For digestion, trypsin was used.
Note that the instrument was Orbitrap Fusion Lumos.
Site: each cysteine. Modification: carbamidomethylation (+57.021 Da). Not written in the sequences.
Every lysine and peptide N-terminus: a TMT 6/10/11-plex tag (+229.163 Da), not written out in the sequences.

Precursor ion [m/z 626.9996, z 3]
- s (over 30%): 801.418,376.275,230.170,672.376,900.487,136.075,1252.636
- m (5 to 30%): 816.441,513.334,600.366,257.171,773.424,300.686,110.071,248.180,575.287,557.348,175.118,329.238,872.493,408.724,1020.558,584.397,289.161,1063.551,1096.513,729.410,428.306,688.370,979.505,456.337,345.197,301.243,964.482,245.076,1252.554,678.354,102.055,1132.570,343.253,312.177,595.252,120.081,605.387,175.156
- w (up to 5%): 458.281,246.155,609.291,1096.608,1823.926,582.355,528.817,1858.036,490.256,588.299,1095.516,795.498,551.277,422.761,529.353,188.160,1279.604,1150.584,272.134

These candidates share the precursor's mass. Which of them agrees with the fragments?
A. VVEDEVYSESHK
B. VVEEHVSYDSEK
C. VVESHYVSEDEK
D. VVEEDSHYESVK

The answer is A.

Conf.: very strong, 99%
Marked peaks: 102.055 is immonium E; 110.071 is immonium H; 136.075 is immonium Y; 230.170 is whole tag; 245.076 is int. ED; 257.171 is y2++; 300.686 is y3++; 301.243 is a1; 329.238 is b1; 376.275 is y1; 408.724 is y5++; 428.306 is b2; 490.256 is y6++; 513.334 is y2; 529.353 is a3; 557.348 is b3; 582.355 is y3-H2O; 600.366 is y3; 672.376 is b4; 729.410 is y4; 773.424 is a5; 801.418 is b5; 816.441 is y5; 872.493 is a6; 900.487 is b6; 979.505 is y6; 1063.551 is b7; 1132.570 is b8-H2O; 1150.584 is b8